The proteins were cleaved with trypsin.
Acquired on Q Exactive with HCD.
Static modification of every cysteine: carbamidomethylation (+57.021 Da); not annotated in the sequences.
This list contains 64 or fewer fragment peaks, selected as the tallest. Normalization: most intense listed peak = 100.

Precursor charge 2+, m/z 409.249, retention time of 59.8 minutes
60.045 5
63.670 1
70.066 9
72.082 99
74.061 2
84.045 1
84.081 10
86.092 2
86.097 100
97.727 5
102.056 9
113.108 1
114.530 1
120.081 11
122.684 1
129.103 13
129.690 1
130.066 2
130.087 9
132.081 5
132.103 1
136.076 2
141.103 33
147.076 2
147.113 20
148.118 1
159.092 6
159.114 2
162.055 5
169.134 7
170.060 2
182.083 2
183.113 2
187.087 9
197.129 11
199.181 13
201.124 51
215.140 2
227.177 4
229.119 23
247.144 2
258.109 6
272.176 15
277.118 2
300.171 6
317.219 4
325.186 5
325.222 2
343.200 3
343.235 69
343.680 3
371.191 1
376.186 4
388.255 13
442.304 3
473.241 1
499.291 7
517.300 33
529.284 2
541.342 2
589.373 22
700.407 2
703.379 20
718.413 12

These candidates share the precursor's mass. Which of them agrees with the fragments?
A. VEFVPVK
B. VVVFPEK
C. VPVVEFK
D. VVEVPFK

The answer is VEFVPVK, option A.

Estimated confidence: 99%
Labelled peaks: 147.113: y1 +K; 343.235: y3 +PV; 442.304: y4 +V; 589.373: y5 +F; 718.413: y6 +E; 229.119: b2 +VE; 376.186: b3 +F; 129.103: y1-H2O; 130.087: y1-NH3; 325.222: y3-H2O; 700.407: y6-H2O; 201.124: a2; 169.134: internal VP-CO; 197.129: internal VP; 247.144: internal FV; 277.118: internal EF; 473.241: internal EFVP; 70.066: immonium P; 72.082: immonium V; 84.045: immonium E-H2O; 84.081: immonium K-NH3; 102.056: immonium E; 120.081: immonium F; 148.118: y1 iso1